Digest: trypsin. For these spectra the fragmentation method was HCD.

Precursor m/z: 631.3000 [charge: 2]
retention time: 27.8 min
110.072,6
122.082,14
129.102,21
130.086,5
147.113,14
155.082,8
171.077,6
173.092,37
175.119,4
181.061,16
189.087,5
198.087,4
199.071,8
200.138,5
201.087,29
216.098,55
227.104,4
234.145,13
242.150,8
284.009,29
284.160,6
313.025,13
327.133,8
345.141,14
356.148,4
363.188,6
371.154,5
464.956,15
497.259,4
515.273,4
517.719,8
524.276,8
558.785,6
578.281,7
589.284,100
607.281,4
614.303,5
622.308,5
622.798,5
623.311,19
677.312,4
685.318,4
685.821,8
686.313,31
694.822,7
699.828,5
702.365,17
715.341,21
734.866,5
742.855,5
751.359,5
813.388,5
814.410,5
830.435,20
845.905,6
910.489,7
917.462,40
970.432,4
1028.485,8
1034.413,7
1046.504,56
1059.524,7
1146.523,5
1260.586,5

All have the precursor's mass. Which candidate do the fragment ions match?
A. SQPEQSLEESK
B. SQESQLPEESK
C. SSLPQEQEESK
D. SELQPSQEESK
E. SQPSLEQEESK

Best fit: B

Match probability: 0.99
Fragment ions: y1-H2O = 129.102; y1-NH3 = 130.086; y1 = 147.113; b2-H2O = 198.087; b2-NH3 = 199.071; b2 = 216.098; int. PE = 227.104; y2 = 234.145; int. QL = 242.150; b3-H2O = 327.133; b3 = 345.141; int. PEE = 356.148; y3 = 363.188; y5 = 589.284; y6 = 702.365; y7 = 830.435; y8 = 917.462; y9-H2O = 1028.485; y9 = 1046.504
Probably co-isolated: AESTLQNSSSAVHTESNK, charge 3, m/z 630.63; its peaks: b2 = 201.087; y5 = 578.281; y6 = 715.341; y7 = 814.410; y12 = 1260.586